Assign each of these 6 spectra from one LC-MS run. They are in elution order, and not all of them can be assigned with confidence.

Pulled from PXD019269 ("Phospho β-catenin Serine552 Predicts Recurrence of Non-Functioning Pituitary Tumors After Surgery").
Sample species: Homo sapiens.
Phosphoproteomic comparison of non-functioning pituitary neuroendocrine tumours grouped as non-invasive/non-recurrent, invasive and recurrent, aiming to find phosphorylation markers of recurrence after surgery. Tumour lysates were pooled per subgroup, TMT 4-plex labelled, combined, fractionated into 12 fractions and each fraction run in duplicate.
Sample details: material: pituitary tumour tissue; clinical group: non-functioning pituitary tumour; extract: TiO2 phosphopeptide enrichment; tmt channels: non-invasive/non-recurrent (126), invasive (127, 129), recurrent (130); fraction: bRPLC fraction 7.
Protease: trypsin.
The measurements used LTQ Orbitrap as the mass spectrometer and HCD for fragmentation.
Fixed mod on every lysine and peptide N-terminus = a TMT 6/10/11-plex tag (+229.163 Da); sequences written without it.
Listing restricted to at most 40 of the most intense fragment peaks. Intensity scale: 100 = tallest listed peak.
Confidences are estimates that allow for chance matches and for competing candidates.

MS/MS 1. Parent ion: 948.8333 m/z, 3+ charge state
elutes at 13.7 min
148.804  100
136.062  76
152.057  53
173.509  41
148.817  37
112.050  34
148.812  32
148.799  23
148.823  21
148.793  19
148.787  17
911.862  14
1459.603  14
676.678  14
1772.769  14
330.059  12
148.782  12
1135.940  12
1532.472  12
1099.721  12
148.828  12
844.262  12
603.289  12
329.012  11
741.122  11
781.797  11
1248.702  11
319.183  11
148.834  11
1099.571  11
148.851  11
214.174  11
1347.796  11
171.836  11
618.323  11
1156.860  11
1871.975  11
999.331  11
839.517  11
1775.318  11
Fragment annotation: none
Potential peptides: none found

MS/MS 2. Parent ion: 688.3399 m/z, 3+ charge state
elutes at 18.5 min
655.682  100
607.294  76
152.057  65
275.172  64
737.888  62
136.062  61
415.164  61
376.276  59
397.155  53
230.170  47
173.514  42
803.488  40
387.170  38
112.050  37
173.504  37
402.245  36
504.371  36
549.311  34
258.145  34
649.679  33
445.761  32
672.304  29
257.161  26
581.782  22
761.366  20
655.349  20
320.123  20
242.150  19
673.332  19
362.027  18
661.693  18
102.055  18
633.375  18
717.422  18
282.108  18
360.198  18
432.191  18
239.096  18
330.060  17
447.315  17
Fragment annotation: none
Potential peptides: no confident match

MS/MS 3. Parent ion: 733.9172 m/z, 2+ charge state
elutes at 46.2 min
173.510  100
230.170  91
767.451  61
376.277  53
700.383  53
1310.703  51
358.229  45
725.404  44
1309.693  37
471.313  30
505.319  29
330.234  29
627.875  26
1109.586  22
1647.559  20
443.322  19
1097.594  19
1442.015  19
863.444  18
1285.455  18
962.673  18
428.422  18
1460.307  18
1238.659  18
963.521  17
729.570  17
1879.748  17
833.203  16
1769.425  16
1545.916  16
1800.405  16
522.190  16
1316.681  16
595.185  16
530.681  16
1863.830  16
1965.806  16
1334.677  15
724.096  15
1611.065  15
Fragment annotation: 376.277 [y1], 505.319 [y2], 767.451 [y4], 358.229 [b1], 471.313 [b2], 700.383 [b4], 863.444 [b5], 330.234 [a1], 443.322 [a2], 725.404 [parent-NH3(2+)], 230.170 [intact tag]
Potential peptides:
- QINDYVEK (fairly high)
Modifications: only the fixed ones

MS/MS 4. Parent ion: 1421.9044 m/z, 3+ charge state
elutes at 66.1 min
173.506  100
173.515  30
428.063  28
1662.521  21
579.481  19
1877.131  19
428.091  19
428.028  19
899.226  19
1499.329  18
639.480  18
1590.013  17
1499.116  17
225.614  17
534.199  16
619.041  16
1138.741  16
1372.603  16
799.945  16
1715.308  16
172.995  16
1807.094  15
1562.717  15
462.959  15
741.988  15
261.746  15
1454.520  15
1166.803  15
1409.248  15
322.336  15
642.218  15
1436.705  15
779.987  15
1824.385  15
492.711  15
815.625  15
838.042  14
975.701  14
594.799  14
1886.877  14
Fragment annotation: none
Potential peptides: unknown

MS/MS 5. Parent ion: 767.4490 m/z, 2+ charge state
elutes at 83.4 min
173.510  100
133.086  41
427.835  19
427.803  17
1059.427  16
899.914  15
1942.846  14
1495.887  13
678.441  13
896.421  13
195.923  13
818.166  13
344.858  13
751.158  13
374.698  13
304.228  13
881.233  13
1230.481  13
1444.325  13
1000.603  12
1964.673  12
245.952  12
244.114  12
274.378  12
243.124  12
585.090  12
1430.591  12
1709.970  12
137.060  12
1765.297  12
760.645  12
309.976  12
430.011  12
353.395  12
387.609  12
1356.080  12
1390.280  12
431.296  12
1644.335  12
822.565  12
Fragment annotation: none
Potential peptides: no reliable match

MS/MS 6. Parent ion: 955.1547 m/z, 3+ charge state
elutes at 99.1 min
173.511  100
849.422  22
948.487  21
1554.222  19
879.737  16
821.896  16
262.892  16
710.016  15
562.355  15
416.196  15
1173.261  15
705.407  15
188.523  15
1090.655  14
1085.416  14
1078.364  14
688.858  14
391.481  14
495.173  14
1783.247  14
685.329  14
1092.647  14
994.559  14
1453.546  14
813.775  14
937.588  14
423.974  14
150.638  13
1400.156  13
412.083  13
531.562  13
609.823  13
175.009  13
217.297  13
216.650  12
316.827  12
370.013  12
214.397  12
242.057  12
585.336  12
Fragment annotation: 562.355 [y2], 994.559 [y6], 609.823 [y8(2+)], 688.858 [y10(2+)], 849.422 [b5], 948.487 [b6]
Potential peptides:
- IDFEDVIAEPEGTHSFDGIWK (medium)